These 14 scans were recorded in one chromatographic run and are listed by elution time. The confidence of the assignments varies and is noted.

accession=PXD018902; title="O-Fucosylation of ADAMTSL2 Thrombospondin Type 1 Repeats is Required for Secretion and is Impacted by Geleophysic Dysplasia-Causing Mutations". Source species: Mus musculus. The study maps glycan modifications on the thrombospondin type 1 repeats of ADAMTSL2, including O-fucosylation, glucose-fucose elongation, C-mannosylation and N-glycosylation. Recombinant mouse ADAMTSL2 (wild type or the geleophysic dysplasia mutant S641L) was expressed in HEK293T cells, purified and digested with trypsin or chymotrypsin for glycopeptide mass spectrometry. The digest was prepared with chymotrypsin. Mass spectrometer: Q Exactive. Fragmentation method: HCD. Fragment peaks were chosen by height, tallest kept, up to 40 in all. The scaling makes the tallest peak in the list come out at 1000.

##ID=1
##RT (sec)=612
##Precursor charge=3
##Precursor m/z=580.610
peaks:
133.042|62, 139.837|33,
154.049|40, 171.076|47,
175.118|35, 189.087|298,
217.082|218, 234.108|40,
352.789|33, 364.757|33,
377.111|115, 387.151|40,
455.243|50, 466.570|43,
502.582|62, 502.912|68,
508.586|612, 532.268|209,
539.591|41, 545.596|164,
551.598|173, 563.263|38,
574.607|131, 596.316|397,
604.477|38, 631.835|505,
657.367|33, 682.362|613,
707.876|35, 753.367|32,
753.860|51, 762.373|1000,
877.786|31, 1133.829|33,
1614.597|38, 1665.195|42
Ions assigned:
  175.118 y1
  532.268 y9++
  596.316 y10++
  631.835 y11++
  682.362 y12++
  455.243 y12+++
  762.373 y13++
  508.586 y13+++
  551.598 y14+++
  217.082 b2
  377.111 b3
  753.367 y13-H2O++
  753.860 y13-NH3++
  189.087 a2
  574.607 precursor-H2O+++
  133.042 immonium C(cam)
Likeliest peptide: SEC(+57.02)TAKC(+57.02)GERSVVTR 90%
Chemical formula: C67H118N24O26S2 | Theoretical neutral mass: 1738.8091 Da

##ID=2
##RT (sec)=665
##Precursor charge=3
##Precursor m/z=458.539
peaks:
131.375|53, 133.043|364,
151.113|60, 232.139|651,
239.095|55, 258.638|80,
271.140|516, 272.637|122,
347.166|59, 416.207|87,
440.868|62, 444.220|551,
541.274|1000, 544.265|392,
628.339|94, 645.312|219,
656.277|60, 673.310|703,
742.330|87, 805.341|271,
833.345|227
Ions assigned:
  232.139 y2
  347.166 y3
  444.220 y4
  541.274 y5
  271.140 y5++
  416.207 b3
  544.265 b4
  272.637 b4++
  673.310 b5
  833.345 b6
  656.277 b5-NH3
  133.043 a1
  645.312 a5
  805.341 a6
Likeliest peptide: C(+57.02)RVQEC(+57.02)PPDGR 99%
Chemical formula: C53H88N20O19S2 | Theoretical neutral mass: 1372.5976 Da

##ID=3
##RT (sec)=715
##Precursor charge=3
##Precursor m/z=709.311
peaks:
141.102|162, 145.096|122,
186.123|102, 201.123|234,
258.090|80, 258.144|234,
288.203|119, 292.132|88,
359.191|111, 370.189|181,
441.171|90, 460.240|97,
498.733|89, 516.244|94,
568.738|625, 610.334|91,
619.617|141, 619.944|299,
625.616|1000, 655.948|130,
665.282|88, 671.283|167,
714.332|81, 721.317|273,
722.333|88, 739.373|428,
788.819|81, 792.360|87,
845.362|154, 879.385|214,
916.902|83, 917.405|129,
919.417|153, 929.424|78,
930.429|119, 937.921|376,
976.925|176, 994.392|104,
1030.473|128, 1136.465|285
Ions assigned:
  292.132 y2
  714.332 y5
  929.424 y7
  1030.473 y8
  145.096 a2
  930.429 y7 isotope
Likeliest peptide: TAC(+57.02)SRSC(+57.02)GGGVTSQERHC(+57.02)L with an M+3 precursor 90%
Chemical formula: C80H135N31O31S3 | Theoretical neutral mass: 2121.9102 Da

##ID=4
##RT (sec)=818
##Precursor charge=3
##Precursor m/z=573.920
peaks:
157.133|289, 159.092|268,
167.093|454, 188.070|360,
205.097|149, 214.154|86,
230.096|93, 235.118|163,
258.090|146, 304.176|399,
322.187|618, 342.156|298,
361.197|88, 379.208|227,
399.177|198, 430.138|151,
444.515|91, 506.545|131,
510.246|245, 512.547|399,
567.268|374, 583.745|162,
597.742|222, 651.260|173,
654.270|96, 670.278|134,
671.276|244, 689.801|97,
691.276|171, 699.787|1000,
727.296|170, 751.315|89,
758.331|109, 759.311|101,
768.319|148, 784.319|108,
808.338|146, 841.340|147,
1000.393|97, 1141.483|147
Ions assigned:
  205.097 y1
  399.177 y2
  567.268 y4
  727.296 y5
  841.340 y6
  1141.483 y9
  651.260 y10++
  699.787 y11++
  768.319 y12++
  512.547 y12+++
  322.187 b3
  751.315 b7
  758.331 b13++
  691.276 y11-NH3++
  759.311 y12-H2O++
  304.176 b3-H2O
  157.133 a2
  230.096 internal PC(+57.02)-CO
  235.118 internal HP
  258.090 internal PC(+57.02)
  430.138 internal PC(+57.02)GD
  159.092 immonium W
Likeliest peptide: AIHPC(+57.02)GDKNC(+57.02)PAH(+57.02)W 30% or AIHPC(+57.02)GDK(+57.02)NC(+57.02)PAHW 20% or AIHPC(+57.02)GD(+57.02)KNC(+57.02)PAHW 15%
Localization is not certain.

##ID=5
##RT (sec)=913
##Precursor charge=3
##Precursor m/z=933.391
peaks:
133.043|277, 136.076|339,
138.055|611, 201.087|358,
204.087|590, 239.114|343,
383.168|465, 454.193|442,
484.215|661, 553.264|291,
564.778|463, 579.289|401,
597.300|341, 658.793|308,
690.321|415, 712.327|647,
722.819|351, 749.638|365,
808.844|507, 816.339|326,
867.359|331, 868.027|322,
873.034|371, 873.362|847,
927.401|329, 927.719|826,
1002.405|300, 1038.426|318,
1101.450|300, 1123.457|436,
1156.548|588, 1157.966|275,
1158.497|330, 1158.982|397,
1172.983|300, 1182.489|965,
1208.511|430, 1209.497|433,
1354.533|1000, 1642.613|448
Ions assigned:
  454.193 y4
  553.264 y5
  690.321 y6
  1038.426 y9
  1182.489 y11
  1354.533 y13
  1642.613 y15
  1101.450 y20++
  1157.966 y21++
  1208.511 y22++
  383.168 b3
  484.215 b4
  597.300 b5
  712.327 b6
  1156.548 b10
  658.793 b11++
  722.819 b12++
  808.844 b14++
  1123.457 b20++
  1172.983 b21++
  579.289 b5-H2O
  927.401 precursor-H2O+++
  927.719 precursor-NH3+++
  239.114 internal TH
  133.043 immonium C(cam)
  136.076 immonium Y
Likeliest peptide: (+57.02)-STHTLDKC(+57.02)GVC(+57.02)QGDGSSC(+57.02)THVTGNY 35% or STH(+57.02)TLDKC(+57.02)GVC(+57.02)QGDGSSC(+57.02)THVTGNY 35%
Localization is not certain.

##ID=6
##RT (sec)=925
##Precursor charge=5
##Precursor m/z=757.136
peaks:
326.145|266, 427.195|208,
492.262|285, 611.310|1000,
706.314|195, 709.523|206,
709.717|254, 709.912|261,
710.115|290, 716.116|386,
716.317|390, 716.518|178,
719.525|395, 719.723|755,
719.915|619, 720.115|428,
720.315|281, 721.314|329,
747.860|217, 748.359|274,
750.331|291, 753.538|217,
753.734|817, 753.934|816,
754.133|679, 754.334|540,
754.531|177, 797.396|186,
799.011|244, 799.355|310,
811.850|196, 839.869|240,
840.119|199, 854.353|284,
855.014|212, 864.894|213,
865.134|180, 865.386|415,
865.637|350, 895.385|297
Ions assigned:
  611.310 y10++
  747.860 y13++
  797.396 y14++
  799.011 y22+++
  719.525 y32^5
  326.145 b3
  427.195 b4
  854.353 b24+++
  753.538 precursor-H2O^5
  753.734 precursor-NH3^5
  719.723 y32^5 isotope
  748.359 y13++ isotope
  753.934 precursor-NH3^5 isotope
  754.133 precursor-NH3^5 2nd isotope
  754.334 precursor-NH3^5 3rd isotope
Likeliest peptide: STHTLDKC(+57.02)GVC(+57.02)QGDGSSC(+57.02)THVTGN(+0.98)YRKGNNHLGY 50%

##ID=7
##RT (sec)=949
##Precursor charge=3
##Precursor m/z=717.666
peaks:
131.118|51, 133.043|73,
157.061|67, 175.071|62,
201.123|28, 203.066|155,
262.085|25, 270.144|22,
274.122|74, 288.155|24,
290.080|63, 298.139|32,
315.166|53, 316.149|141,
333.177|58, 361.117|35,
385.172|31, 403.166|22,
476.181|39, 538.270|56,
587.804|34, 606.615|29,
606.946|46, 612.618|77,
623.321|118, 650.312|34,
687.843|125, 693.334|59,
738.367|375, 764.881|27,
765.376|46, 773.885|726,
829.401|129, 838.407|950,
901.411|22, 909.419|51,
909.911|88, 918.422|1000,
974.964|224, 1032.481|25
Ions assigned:
  693.334 y5
  538.270 y8++
  587.804 y9++
  623.321 y10++
  687.843 y11++
  738.367 y12++
  773.885 y13++
  838.407 y14++
  918.422 y15++
  612.618 y15+++
  974.964 y16++
  650.312 y16+++
  1032.481 y17++
  203.066 b2
  316.149 b3
  476.181 b4
  262.085 y2-H2O
  901.411 y7-H2O
  764.881 y13-H2O++
  765.376 y13-NH3++
  829.401 y14-H2O++
  909.419 y15-H2O++
  909.911 y15-NH3++
  298.139 b3-H2O
  175.071 a2
  288.155 a3
  274.122 internal LC(+57.02)
  290.080 internal C(+57.02)E
  361.117 internal C(+57.02)EA
  403.166 internal LC(+57.02)E
  133.043 immonium C(cam)
Likeliest peptide: SDLC(+57.02)EATEAVRPEERKTC(+57.02) 99%
Chemical formula: C85H143N27O34S2 | Theoretical neutral mass: 2149.9732 Da

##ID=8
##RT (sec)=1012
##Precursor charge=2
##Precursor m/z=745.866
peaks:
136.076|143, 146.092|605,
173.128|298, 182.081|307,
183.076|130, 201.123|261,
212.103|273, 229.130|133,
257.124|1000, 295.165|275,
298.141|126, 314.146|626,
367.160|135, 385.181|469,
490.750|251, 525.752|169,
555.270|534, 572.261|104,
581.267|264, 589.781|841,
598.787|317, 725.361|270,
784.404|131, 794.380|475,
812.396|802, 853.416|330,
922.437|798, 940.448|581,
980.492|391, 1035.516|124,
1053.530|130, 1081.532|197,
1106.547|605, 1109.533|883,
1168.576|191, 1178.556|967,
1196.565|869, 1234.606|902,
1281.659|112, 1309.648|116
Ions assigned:
  182.081 y1
  295.165 y2
  1106.547 y10
  1234.606 y12
  257.124 b2
  314.146 b3
  385.181 b4
  812.396 b8
  980.492 b10
  490.750 b10++
  1109.533 b11
  555.270 b11++
  1196.565 b12
  598.787 b12++
  1309.648 b13
  1178.556 b12-H2O
  589.781 b12-H2O++
  229.130 a2
  784.404 a8
  1081.532 a11
  1168.576 a12
  1281.659 a13
  173.128 internal SL-CO
  201.123 internal SL
  298.141 internal PAE
  136.076 immonium Y
Likeliest peptide: (+57.02)-AQGAPRSSPAESLY 75%

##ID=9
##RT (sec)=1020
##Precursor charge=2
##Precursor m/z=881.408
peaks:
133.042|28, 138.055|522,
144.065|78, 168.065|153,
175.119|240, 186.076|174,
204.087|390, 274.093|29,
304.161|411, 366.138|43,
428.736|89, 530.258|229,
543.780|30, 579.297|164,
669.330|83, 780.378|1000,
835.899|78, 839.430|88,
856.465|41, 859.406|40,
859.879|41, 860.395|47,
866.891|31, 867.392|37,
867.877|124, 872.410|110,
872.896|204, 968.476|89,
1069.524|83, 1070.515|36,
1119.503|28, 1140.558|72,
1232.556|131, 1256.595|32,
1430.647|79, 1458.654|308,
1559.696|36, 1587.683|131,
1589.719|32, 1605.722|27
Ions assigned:
  175.119 y1
  304.161 y2
  530.258 y4
  856.465 y7
  428.736 y7++
  543.780 y9++
  579.297 y10++
  780.378 y13++
  1232.556 b11
  1458.654 b13
  1587.683 b14
  669.330 y5-NH3
  839.430 y7-NH3
  968.476 y8-NH3
  1069.524 y9-NH3
  1140.558 y10-NH3
  1430.647 a13
  1559.696 a14
  872.410 precursor-H2O++
  872.896 precursor-NH3++
  133.042 immonium C(cam)
Likeliest peptide: SDLC(+57.02)EATEAVRPEER 99%
Chemical formula: C70H116N22O29S | Theoretical neutral mass: 1760.7999 Da

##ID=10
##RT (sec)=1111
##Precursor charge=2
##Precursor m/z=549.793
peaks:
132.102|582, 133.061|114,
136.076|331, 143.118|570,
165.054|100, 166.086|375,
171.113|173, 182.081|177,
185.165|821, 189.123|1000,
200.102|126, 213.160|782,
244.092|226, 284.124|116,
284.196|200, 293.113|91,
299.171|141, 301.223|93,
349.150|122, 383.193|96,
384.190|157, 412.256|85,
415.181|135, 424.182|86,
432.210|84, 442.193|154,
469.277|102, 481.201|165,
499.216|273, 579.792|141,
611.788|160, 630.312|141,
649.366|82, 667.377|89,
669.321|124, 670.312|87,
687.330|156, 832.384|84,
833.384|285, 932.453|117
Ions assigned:
  132.102 y1
  189.123 y2
  432.210 y4
  630.312 y6
  687.330 y7
  213.160 b2
  284.196 b3
  412.256 b4
  469.277 b5
  667.377 b7
  171.113 y2-H2O
  299.171 y3-H2O
  415.181 y4-NH3
  669.321 y7-H2O
  649.366 b7-H2O
  185.165 a2
  200.102 internal AQ
  244.092 internal N(+0.98)Q
  384.190 internal QGPT
  442.193 internal PTN(+0.98)Q
  499.216 internal PTN(+0.98)QG
Likeliest peptide: IVAQGPTN(+0.98)QGL 90% or IVAQGPTNQ(+0.98)GL 5%
Localization is not certain.
Chemical formula: C47H79N13O17 | Theoretical neutral mass: 1097.5717 Da

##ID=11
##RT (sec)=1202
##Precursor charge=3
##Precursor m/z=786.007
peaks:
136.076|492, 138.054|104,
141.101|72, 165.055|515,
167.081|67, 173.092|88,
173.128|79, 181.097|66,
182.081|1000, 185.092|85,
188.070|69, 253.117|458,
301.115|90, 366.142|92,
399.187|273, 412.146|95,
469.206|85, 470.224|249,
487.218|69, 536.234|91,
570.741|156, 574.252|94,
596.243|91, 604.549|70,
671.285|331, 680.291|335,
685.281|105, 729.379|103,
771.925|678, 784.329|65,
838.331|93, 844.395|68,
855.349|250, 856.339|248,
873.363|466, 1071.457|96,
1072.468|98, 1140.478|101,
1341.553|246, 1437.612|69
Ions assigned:
  182.081 y1
  253.117 y2
  399.187 b4
  470.224 b5
  873.363 b9
  1071.457 b11
  680.291 y7-H2O
  855.349 b9-H2O
  856.339 b9-NH3
  1140.478 b12-H2O
  1341.553 b14-H2O
  141.101 a2
  167.081 internal SP-H2O
  173.092 internal TA
  185.092 internal SP
  301.115 internal GGAD
  136.076 immonium Y
  1072.468 b11 isotope
Likeliest peptide: APTEASDNSPTSNSLEGGADTTAY 90%
Chemical formula: C95H146N26O44 | Theoretical neutral mass: 2354.9986 Da

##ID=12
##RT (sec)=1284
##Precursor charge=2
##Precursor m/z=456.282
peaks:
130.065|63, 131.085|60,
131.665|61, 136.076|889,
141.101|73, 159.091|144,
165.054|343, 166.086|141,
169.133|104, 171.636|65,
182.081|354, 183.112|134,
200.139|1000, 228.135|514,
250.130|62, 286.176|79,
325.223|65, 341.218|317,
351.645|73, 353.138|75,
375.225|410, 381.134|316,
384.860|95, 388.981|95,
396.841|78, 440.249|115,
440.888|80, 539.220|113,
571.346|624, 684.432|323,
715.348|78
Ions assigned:
  375.225 y3
  571.346 y5
  286.176 y5++
  684.432 y6
  228.135 b2
  341.218 b3
  200.139 a2
  325.223 internal PVK
  440.249 internal PVKD
Likeliest peptide: NLLPVKDL 55%

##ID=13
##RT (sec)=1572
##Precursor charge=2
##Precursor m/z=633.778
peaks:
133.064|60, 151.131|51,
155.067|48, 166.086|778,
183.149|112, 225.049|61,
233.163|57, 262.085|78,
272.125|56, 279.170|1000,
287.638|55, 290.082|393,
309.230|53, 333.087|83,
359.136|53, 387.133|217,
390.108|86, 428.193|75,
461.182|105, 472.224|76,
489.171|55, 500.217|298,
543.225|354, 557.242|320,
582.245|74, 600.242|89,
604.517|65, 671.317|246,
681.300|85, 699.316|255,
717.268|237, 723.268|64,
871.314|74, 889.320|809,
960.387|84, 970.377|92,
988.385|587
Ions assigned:
  166.086 y1
  279.170 y2
  290.082 b2
  387.133 b3
  500.217 b4
  557.242 b5
  717.268 b6
  889.320 b8
  988.385 b9
  871.314 b8-H2O
  970.377 b9-H2O
  262.085 a2
  359.136 a3
  472.224 a4
  960.387 a9
  272.125 internal DGV
  333.087 internal GC(+57.02)D
  390.108 internal GC(+57.02)DG
  543.225 internal PIGC(+57.02)D
  600.242 internal PIGC(+57.02)DG
Likeliest peptide: C(+57.02)EPIGC(+57.02)DGVLF 99%
Chemical formula: C54H83N13O18S2 | Theoretical neutral mass: 1265.5420 Da

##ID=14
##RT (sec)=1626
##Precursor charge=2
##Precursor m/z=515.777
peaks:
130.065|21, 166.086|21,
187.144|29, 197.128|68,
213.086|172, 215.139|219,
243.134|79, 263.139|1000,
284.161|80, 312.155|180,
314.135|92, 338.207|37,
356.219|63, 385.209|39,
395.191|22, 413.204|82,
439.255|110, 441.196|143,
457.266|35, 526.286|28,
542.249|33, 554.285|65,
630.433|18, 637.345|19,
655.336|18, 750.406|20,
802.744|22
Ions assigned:
  166.086 y1
  263.139 y2
  243.134 b2
  356.219 b3
  457.266 b4
  338.207 b3-H2O
  439.255 b4-H2O
  750.406 b7-H2O
  215.139 a2
  197.128 internal VP
  213.086 internal PD
  312.155 internal PDV
  314.135 internal TPD
  413.204 internal TPDV
Likeliest peptide: EIITPDVPF 95%
Chemical formula: C49H75N9O15 | Theoretical neutral mass: 1029.5383 Da